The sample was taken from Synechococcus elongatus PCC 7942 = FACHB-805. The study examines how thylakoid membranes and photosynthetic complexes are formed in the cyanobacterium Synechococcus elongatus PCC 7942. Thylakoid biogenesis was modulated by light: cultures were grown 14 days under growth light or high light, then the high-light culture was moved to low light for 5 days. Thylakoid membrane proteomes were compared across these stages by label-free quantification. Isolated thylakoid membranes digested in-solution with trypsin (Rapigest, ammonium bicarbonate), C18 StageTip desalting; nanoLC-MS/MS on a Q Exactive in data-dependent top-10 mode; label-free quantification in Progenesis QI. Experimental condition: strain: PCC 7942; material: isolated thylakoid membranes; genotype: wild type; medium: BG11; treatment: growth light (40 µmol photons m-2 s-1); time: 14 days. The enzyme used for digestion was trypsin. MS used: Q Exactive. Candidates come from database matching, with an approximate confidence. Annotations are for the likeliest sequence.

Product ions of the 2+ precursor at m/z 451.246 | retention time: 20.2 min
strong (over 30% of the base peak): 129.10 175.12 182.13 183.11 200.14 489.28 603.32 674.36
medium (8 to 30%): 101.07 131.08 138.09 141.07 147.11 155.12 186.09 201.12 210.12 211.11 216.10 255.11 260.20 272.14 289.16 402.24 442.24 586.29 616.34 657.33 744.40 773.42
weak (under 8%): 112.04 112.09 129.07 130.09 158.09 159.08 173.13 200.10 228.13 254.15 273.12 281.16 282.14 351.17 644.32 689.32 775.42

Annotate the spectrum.
101.07 -> a1; 112.09 -> imm R-NH3; 158.09 -> y1-NH3; 173.13 -> internal SL-CO; 175.12 -> y1; 183.11 -> internal SL-H2O; 186.09 -> internal AN; 200.14 -> a2; 201.12 -> internal SL; 210.12 -> b2-H2O; 211.11 -> b2-NH3; 228.13 -> b2; 255.11 -> internal ANS-H2O; 272.14 -> y2-NH3; 273.12 -> internal ANS; 281.16 -> b3-H2O; 282.14 -> b3-NH3; 289.16 -> y2; 402.24 -> y3; 442.24 -> precursor-H2O 2+; 489.28 -> y4; 586.29 -> y5-NH3; 603.32 -> y5; 657.33 -> y6-NH3; 674.36 -> y6; 773.42 -> y7

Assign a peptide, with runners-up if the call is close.
QVANSLNR - 0.99

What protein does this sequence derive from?
ANL05 (anL05, Q8KUW8), residues 397 to 404 (other genes whose proteins hold it: 1).